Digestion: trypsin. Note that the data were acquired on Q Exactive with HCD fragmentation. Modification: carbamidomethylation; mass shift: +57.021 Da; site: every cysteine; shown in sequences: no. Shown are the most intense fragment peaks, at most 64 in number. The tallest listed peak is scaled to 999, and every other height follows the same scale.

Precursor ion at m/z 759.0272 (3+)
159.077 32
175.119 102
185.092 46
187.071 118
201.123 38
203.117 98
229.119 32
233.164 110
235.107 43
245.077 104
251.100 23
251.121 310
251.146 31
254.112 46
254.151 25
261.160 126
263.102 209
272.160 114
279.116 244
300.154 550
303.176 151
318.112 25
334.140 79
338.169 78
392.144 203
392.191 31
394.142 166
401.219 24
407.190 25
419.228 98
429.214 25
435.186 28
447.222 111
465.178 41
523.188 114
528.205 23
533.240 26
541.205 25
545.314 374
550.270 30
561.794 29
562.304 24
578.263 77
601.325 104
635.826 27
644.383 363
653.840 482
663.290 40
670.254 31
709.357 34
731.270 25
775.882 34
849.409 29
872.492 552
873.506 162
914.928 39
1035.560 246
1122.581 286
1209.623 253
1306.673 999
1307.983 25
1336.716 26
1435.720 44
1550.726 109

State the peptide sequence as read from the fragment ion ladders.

The precursor at m/z 759.0272 with charge 3+ has a neutral mass of 2274.060 Da.

y series, read from the C-terminus, beginning at water plus a proton (19.018):
y1 175.119: +156.101 = R
y2 303.176: +128.057 = Q
y 545.314: +242.138 = possibly E + L/I, or K + N
y 644.383: +99.069 = V
y 872.492: +228.109 = possibly D + L/I, or E + V, or M + P
y 1035.560: +163.068 = Y
y 1122.581: +87.021 = S
y 1209.623: +87.042 = S
y 1306.673: +97.050 = P
y 1435.720: +129.047 = E
The whole peptide (MH+) lies 839.35 above the last y ion, matching an unassigned stretch

Reading the b ions from the N-terminus, with a proton (1.007) as the start:
b 187.071: +186.064 = possibly W, or A + D, or E + G
b 300.154: +113.083 = L/I
b 447.222: +147.068 = F
b 578.263: +131.041 = M

Given the precursor mass, the b ion at 578.263 and the y ion at 1435.720 break bonds that are 262.09 apart: possibly D + F, or M + M

That gives <gap 186.064>LFM<gap 262.09>EPSSY<gap 228.109>V<gap 242.138>QR; these steps do not settle the rest. Any L could be I.

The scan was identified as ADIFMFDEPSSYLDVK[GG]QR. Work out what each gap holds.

AD weighs 186.064, for the gap of 186.064.
FD weighs 262.095, for the gap of 262.09.
LD weighs 228.111, for the gap of 228.109.
K[GG] weighs 242.138, for the gap of 242.138.
Calculated mass 2274.063 Da; observed 2274.060 Da.

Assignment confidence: 99%
Ions assigned: 1306.673: y10, 872.492: y6, 300.154: b3, 653.840: y10^2, 545.314: y3, 644.383: y4, 251.121: int(FM-CO), 1122.581: y8, 1209.623: y9, 1035.560: y7, 279.116: int(FM), 263.102: int(FD), 392.144: int(FDE), 394.142: int(MFD), 303.176: y2, 261.160: int(IF), 187.071: b2, 523.188: int(MFDE), 272.160: a3, 447.222: b4, 233.164: int(IF-CO), 1550.726: y12, 245.077: int(DE), 175.119: y1, 419.228: a4, 578.263: b5, 185.092: int(PS), 1435.720: y11, 235.107: int(FD-CO), 914.928: y14^2, 201.123: int(DI-CO), 709.357: y11-H2O^2, 775.882: y12^2, 159.077: a2, 229.119: int(DI), 550.270: a5, 849.409: y13^2, 561.794: y8^2, 435.186: int(PSSY), 429.214: b4-H2O, 251.100: int(SY)